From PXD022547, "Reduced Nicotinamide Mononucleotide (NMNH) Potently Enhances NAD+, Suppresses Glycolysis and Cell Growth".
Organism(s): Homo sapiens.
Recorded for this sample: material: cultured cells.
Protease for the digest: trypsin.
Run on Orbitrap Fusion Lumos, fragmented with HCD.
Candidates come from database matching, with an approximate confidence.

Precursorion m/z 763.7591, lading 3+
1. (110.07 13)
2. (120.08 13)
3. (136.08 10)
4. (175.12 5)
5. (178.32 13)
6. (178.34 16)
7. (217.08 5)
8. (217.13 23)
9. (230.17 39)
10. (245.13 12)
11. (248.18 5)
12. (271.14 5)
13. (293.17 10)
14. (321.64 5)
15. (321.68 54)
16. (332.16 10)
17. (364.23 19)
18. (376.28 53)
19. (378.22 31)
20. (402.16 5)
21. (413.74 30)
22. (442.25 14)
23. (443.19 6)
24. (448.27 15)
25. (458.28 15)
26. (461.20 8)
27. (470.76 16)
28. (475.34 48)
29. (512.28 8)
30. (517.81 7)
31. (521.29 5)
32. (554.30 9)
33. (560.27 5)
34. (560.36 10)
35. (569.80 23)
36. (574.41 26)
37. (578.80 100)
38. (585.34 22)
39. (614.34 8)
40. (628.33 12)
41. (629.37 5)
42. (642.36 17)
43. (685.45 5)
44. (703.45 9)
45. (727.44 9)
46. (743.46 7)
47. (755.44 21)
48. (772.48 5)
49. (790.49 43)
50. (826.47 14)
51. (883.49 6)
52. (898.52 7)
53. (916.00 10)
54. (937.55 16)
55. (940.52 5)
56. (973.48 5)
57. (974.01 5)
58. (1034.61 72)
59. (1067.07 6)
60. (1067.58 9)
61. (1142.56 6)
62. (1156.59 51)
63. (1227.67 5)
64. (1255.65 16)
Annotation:
mz,ion
578.80,b10 2+
1034.61,y7
321.68,b4 2+
376.28,y1
1156.59,b10
475.34,y2
790.49,y5
230.17,intact tag
378.22,b5 2+
413.74,b6 2+
574.41,y3
569.80,b10-H2O 2+
217.13,int(PF-CO)
585.34,b3
755.44,b5
642.36,b4
1255.65,b11
937.55,y6
470.76,b8 2+
448.27,b2
826.47,b6
442.25,b7 2+
110.07,H immonium
120.08,F immonium
245.13,int(PF)
628.33,b11 2+
332.16,int(PFS)
293.17,b3 2+
703.45,y4
727.44,a5
512.28,b9-H2O 2+
461.20,int(PFSE)
517.81,y7 2+
883.49,b7
560.27,int(PFSEV)
217.08,int(TD)
772.48,y5-H2O
521.29,b9 2+
940.52,b8
1227.67,a11
685.45,y4-H2O
Proposed sequence: [+229.1629]-AFHGLAGGTDVPFSEVVK[+229.1629]
Est. probability: 99%
Elemental formula: C100[13C]8H167N23[15N]2O29; Mass error: -0.7 ppm